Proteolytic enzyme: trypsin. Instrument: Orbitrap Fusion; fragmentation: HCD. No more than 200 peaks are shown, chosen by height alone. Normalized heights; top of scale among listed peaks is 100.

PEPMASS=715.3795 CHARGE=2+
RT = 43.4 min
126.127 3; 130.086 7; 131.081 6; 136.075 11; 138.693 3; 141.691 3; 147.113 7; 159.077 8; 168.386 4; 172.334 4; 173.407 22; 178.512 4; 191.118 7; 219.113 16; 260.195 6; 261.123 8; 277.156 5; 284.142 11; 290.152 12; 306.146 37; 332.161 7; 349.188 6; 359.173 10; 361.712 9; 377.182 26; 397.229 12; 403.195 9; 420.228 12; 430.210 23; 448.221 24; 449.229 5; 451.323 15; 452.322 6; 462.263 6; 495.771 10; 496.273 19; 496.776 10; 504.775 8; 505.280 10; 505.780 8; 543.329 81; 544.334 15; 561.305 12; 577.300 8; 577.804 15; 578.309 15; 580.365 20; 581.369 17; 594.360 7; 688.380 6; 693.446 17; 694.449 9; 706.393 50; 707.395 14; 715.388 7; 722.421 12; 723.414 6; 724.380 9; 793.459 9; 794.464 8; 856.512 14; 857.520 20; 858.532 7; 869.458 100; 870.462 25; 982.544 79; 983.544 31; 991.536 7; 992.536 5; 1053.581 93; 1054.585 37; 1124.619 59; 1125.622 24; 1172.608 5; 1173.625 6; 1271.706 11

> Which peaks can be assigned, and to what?
130.086 (y1-NH3); 131.081 (a2); 136.075 (imm Y); 147.113 (y1); 159.077 (b2); 191.118 (internal AF-CO); 219.113 (internal AF); 260.195 (y2); 261.123 (internal YP); 277.156 (internal LY); 284.142 (internal PW); 290.152 (internal AFA); 306.146 (b3); 349.188 (a4); 359.173 (b4-H2O); 377.182 (b4); 420.228 (a5); 430.210 (b5-H2O); 448.221 (b5); 543.329 (y4); 544.334 (y4 iso1); 561.305 (b6); 706.393 (y5); 707.395 (y5 iso1); 869.458 (y6); 870.462 (y6 iso1); 982.544 (y7); 983.544 (y7 iso1); 1053.581 (y8); 1054.585 (y8 iso1); 1124.619 (y9); 1125.622 (y9 iso1)

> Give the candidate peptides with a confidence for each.
SAFAALYYPWIK
Chance of being right: 99%

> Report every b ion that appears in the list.
b2, b3, b4, b5 and b6.

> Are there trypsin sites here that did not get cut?
The peptide contains none.